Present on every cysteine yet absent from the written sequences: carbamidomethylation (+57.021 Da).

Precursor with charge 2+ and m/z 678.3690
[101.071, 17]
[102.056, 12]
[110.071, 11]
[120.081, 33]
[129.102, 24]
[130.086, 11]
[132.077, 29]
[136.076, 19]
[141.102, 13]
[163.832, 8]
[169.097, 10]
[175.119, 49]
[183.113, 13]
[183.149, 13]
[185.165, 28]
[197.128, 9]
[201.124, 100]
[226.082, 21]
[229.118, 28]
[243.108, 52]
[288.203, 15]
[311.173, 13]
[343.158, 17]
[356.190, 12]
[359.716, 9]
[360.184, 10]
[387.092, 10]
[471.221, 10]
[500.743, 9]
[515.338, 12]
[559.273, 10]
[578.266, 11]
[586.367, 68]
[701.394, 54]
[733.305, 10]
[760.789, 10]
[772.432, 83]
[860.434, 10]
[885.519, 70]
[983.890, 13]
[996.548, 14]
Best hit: DINQLADANLLR - 99%
Modifications: none
Calculated mass: 1354.7205 Da
Error: +2.2 ppm
Explained intensity: 61%
Cleavages seen: 8 of 11
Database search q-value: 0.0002
Neutral mass: 1354.723 Da
Order not shown by the fragments: D1-I2, A8-L10
Fragment annotation: {"201.124": "a2", "772.432": "y7", "885.519": "y8", "586.367": "y5", "701.394": "y6", "243.108": "internal-NQ", "175.119": "y1", "229.118": "b2", "101.071": "immonium Q", "343.158": "b3", "288.203": "y2", "996.548": "y9-NH3", "356.190": "internal-INQ", "471.221": "b4"}

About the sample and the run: Proteolytic enzyme: trypsin. Fragmentation by HCD; spectra measured on Q Exactive.